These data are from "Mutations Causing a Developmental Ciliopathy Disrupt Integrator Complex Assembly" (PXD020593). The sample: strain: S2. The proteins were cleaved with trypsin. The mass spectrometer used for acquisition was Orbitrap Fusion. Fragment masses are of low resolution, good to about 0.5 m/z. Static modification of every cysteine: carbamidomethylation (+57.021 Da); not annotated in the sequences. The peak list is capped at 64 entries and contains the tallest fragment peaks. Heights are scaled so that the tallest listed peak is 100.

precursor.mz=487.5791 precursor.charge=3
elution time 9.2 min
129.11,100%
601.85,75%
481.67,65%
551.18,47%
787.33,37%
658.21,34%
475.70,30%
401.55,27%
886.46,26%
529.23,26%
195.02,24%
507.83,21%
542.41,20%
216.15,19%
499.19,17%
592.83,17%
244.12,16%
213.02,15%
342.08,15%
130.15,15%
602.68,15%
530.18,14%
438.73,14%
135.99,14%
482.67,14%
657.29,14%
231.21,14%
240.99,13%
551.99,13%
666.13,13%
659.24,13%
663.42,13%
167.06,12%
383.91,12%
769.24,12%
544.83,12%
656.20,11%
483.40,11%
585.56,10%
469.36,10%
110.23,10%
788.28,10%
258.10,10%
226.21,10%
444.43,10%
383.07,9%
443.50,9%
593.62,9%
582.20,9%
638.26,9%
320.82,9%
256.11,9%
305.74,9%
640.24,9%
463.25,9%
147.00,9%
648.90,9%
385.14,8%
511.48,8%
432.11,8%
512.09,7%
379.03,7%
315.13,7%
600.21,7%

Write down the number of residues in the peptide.
The peptide has 12 residues.

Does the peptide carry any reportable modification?
No.

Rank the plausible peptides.
EETSKVEEERPK [99%]

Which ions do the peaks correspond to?
147.00 → y1 +K
244.12 → y2 +P
529.23 → y4 +ER
658.21 → y5 +E
787.33 → y6 +E
886.46 → y7 +V
507.83 → y8^2 +K
551.18 → y9^2 +S
601.85 → y10^2 +T
129.11 → y1-18
512.09 → y4-17
640.24 → y5-18
240.99 → b2-18
342.08 → b3-18
600.21 → b10-18^2
648.90 → b11-18^2
481.67 → parent-18^3
659.24 → y5 iso1
788.28 → y6 iso1

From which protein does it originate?
Eukaryotic initiation factor 4B (eIF4B, Q7PLL3, Drosophila melanogaster), residues 264 to 275.

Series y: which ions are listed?
y1, y2, y4, y5, y6, y7, y8, y9 and y10.

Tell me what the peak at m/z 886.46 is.
Ion y7 is the peak at m/z 886.46: the last 7 residues (VEEERPK), charge 1+.